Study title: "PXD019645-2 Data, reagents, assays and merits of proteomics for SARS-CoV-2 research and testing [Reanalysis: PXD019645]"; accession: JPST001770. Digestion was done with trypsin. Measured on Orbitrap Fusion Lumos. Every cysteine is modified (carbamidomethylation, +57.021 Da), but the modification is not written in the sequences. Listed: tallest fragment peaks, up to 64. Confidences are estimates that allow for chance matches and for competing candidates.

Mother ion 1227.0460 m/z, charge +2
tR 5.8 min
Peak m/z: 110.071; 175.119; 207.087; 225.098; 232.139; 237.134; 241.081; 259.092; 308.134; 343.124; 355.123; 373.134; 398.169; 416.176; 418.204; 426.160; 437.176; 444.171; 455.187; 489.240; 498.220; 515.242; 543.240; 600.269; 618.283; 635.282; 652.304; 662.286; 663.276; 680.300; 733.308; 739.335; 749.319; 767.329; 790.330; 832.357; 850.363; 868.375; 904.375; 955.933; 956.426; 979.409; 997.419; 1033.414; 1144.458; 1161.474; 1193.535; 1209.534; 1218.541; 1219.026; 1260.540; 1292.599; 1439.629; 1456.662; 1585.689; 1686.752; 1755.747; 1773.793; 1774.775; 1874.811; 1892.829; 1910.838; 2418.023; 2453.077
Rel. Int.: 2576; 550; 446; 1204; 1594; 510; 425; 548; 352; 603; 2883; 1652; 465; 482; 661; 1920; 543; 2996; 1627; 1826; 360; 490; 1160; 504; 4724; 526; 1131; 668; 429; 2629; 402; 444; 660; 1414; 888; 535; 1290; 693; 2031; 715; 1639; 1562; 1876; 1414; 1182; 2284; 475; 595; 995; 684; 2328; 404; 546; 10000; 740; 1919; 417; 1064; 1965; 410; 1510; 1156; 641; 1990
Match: EENAVHSTEPVVQENGDEAGEGR
ID confidence: near certain, 99%
Calculated monoisotopic mass: 2452.0739 Da
Annotation: 110.071 (immonium H), 175.119 (y1), 207.087 (int(HS-H2O)), 225.098 (int(HS)), 232.139 (y2), 237.134 (int(VH)), 241.081 (b2-H2O), 259.092 (b2), 355.123 (b3-H2O), 373.134 (b3), 416.176 (a4), 418.204 (y4), 426.160 (b4-H2O), 444.171 (b4), 455.187 (int(HSTE)), 489.240 (y5), 515.242 (a5), 543.240 (b5), 600.269 (y6-H2O), 618.283 (y6), 652.304 (a6), 662.286 (b6-H2O), 663.276 (b6-NH3), 680.300 (b6), 733.308 (y7), 739.335 (a7), 749.319 (b7-H2O), 767.329 (b7), 790.330 (y8), 850.363 (b8-H2O), 868.375 (b8), 904.375 (y9), 955.933 (y18++), 979.409 (b9-H2O), 997.419 (b9), 1033.414 (y10), 1161.474 (y11), 1193.535 (b11), 1260.540 (y12), 1292.599 (b12), 1439.629 (y14-NH3), 1456.662 (y14), 1686.752 (y16), 1773.793 (y17), 1892.829 (y18-H2O), 1910.838 (y18), 2453.077 (precursor)